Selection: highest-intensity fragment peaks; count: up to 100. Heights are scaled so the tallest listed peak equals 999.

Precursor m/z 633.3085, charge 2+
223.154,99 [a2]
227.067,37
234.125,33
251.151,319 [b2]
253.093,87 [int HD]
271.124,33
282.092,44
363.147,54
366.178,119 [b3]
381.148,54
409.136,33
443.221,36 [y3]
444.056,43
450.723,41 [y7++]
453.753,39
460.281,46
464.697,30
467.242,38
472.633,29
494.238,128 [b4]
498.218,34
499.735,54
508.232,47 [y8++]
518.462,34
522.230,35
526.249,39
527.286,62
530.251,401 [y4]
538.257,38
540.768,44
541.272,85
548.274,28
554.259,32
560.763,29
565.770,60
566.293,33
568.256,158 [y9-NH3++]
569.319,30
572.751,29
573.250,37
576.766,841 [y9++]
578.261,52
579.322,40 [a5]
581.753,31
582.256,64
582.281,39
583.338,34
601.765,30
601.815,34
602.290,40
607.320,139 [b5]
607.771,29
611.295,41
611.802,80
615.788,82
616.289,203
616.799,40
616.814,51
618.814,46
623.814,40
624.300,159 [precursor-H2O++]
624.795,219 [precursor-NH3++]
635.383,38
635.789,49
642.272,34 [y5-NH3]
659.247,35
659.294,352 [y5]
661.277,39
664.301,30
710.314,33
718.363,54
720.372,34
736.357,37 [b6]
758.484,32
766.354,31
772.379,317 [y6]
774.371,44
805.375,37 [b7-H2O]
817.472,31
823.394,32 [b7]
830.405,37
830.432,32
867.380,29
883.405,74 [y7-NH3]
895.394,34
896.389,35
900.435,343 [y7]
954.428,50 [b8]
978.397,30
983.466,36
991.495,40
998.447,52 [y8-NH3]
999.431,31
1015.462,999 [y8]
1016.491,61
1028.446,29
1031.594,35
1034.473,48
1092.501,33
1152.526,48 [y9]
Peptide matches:
1) LHDQLESMHR 0.99
PTMs: none | Elemental formula: C52H84N18O17S | Calculated mass: 1264.5983 Da | Error: +3.3 ppm | Matched intensity: 63% | Bond coverage: 8 of 9 | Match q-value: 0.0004 | Observed mass: 1264.602 Da

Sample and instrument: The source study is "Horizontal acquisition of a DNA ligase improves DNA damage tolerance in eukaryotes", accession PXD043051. Biological source: Adineta vaga. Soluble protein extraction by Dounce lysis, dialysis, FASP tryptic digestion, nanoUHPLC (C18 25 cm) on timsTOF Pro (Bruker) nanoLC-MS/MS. Experimental condition: material: whole animal soluble protein extract. Cleavage enzyme: trypsin. MS used: timsTOF Pro.